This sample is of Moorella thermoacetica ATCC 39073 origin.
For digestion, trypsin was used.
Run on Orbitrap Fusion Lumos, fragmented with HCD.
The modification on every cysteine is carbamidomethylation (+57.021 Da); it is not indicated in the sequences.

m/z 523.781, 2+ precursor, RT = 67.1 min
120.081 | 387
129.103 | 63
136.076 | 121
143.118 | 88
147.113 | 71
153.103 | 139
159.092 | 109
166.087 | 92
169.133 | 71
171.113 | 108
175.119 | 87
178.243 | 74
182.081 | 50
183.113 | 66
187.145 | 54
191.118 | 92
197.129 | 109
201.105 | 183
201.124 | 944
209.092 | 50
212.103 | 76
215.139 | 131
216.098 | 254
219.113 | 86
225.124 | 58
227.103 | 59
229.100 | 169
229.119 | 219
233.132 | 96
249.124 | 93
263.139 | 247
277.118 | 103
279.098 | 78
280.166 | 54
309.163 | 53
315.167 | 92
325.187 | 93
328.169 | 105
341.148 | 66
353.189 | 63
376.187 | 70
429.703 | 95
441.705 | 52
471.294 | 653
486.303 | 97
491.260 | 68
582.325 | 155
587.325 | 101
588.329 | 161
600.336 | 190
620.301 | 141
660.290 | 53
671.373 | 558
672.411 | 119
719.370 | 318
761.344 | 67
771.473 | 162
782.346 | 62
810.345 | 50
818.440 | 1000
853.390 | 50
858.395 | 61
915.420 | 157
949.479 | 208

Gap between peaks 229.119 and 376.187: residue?
They sit 147.068 apart, and that matches phenylalanine (F) (residue mass 147.068).

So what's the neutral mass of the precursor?
Subtract 1.00728 from the m/z and multiply the result by 2: 1045.547 Da.

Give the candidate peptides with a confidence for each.
DLFAEPNLK
Confidence: 99%
Could also be: none in contention

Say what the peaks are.
Imm-F = 120.081, y1-H2O = 129.103, y1 = 147.113, int FA-CO = 191.118, a2 = 201.124, int EP-H2O = 209.092, int PN = 212.103, int FA = 219.113, int EP = 227.103, b2 = 229.119, int PNL = 325.187, int EPN = 341.148, b3 = 376.187, y4 = 471.294, y5-H2O = 582.325, y5 = 600.336, y6 = 671.373, y7 = 818.440

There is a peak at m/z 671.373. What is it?
The peak at m/z 671.373 comes from y6, that is, the last 6 residues (AEPNLK), charge 1+.

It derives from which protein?
Oxalate oxidoreductase subunit delta (Moth_1593, Q2RI40), residues 5 to 13 (other genes whose proteins hold it: 1).